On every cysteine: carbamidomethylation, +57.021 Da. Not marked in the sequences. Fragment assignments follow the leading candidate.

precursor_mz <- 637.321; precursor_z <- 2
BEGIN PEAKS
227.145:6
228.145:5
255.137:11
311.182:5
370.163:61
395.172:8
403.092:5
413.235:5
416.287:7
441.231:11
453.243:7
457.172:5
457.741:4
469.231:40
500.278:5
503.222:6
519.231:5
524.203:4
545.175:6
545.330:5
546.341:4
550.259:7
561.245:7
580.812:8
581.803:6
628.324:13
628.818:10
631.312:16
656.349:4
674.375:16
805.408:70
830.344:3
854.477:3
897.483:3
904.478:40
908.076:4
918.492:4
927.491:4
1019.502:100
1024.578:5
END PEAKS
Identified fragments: 416.29 -> y4 | 545.33 -> y5 | 674.38 -> y6 | 805.41 -> y7 | 904.48 -> y8 | 1019.50 -> y9 | 255.14 -> b2 | 370.16 -> b3 | 469.23 -> b4 | 656.35 -> y6-H2O | 628.32 -> precursor-H2O^2 | 628.82 -> precursor-NH3^2
Peptide call: (+26)-DLDVMEELGVK (0.85)
Mods: an acetaldehyde adduct on the N-terminus
Intensity explained: 70%
Neutral mass: 1272.627 Da
Residues whose order the peaks leave open: D1-L2, L8-K11

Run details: Origin (species): Arabidopsis thaliana. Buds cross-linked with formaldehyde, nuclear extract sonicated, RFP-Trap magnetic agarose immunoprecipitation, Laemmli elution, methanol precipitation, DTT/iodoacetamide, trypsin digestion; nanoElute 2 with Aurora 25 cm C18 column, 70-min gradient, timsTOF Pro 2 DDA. Conditions of this sample: material: flower buds; genotype: pPCNA1-PCNA1-TagRFP expressing; treatment: pull-down with RFP-Trap; extract: formaldehyde cross-linked RFP-Trap immunoprecipitate. The digest was prepared with trypsin. The peptides were measured on timsTOF Pro 2.